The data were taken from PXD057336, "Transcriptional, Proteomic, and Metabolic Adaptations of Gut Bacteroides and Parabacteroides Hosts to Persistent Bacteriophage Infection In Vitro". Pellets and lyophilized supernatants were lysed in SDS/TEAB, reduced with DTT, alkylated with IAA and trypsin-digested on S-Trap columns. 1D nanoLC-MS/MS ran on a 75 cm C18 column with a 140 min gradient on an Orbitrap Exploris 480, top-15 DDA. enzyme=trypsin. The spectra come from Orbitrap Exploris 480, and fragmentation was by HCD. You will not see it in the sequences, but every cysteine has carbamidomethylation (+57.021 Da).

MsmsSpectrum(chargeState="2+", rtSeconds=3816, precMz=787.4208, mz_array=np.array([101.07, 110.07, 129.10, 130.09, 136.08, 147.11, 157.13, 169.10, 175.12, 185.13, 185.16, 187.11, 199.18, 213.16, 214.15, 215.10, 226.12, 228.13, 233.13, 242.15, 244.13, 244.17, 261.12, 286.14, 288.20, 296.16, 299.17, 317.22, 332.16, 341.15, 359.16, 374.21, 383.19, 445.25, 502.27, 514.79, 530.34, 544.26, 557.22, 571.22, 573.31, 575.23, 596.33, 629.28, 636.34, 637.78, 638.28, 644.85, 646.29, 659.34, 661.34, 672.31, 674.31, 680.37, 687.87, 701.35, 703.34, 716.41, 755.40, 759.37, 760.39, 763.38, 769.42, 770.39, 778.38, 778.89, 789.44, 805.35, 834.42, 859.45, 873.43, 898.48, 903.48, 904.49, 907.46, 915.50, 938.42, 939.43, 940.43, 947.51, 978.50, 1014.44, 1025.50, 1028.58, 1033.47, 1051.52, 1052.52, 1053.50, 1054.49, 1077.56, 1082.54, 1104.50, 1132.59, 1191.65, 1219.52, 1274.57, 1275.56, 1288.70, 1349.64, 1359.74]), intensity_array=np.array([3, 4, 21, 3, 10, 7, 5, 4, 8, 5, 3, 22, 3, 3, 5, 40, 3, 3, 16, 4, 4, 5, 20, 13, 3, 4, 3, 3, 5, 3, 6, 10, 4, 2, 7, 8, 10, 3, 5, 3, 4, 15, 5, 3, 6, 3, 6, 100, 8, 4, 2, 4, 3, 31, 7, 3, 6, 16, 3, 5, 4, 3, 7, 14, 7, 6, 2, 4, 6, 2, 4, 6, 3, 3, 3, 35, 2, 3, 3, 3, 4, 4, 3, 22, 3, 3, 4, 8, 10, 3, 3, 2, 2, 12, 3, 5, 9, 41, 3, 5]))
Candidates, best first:
1) DVAPYLQAADNKLR | 0.99
Elemental formula: C69H112N20O22
Interpreted peaks: 175.12 -> y1, 288.20 -> y2, 530.34 -> y4, 716.41 -> y6, 915.50 -> y8, 1028.58 -> y9, 514.79 -> y9^2, 1191.65 -> y10, 596.33 -> y10^2, 1288.70 -> y11, 644.85 -> y11^2, 1359.74 -> y12, 680.37 -> y12^2, 215.10 -> b2, 286.14 -> b3, 383.19 -> b4, 659.34 -> b6, 769.42 -> y7-18, 898.48 -> y8-17, 636.34 -> y11-17^2, 187.11 -> a2, 169.10 -> AP internal, 214.15 -> LQ-28 internal, 233.13 -> PY-28 internal, 242.15 -> LQ internal, 261.12 -> PY internal, 332.16 -> APY internal, 374.21 -> PYL internal, 502.27 -> PYLQ internal, 573.31 -> PYLQA internal, 101.07 -> Imm-Q, 136.08 -> Imm-Y